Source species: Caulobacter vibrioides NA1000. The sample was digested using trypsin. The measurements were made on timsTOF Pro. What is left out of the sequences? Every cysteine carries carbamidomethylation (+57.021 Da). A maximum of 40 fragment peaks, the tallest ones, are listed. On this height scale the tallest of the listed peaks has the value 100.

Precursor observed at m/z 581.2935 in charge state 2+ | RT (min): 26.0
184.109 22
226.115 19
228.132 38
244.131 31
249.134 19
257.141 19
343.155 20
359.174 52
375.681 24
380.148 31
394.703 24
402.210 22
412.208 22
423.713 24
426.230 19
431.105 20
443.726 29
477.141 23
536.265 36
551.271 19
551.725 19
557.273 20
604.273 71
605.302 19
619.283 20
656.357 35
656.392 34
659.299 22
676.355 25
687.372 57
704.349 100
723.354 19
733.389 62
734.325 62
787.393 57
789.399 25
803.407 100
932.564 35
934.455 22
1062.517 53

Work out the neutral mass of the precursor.
A neutral mass of 1160.572 Da follows from (m/z − 1.00728) × 2.

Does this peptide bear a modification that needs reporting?
No reportable modification.

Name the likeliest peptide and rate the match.
VGAMVVVDDKE - 99%

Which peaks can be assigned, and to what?
b3+ 228.132, b4+ 359.174, y7++ 402.210, b7+ 656.392, y6+ 704.349, y7+ 803.407, y8+ 934.455, y10+ 1062.517

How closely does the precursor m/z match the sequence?
theoretical_mz=581.2946; error=-2.0 ppm.

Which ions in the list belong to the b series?
b3, b4 and b7.

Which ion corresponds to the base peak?
The peak at m/z 704.349 belongs to y6+, i.e. the last 6 residues (VVDDKE), charge 1+.